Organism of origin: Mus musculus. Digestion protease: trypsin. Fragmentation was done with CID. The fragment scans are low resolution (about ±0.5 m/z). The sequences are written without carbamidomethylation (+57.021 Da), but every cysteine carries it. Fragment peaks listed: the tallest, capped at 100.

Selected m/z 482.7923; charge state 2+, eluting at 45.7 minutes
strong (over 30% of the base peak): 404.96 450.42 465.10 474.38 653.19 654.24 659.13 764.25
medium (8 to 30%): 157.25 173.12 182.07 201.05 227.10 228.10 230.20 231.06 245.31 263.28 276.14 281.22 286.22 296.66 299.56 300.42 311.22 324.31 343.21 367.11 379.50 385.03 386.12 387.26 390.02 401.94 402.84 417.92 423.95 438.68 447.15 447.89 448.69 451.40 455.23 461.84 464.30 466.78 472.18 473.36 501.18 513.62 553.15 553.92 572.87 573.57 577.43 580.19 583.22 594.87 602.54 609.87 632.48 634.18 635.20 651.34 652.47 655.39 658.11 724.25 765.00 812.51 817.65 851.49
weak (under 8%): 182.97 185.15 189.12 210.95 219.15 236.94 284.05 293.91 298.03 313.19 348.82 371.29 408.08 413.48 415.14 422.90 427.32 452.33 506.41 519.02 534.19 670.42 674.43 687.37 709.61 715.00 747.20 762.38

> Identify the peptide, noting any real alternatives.
ISLADIAQK(+6), 99%

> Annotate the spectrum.
a2+ 173.12
b2+ 201.05
y2+ 281.22
a3+ 286.22
b4-H2O+ 367.11
b4+ 385.03
y4+ 465.10
y5+ 580.19
y6+ 651.34
y7+ 764.25
y8+ 851.49

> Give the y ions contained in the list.
y2, y4, y5, y6, y7 and y8.

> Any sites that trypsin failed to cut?
No site was missed.

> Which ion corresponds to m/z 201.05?
m/z 201.05 is identified as b2+, representing the first 2 residues (IS), charge 1+.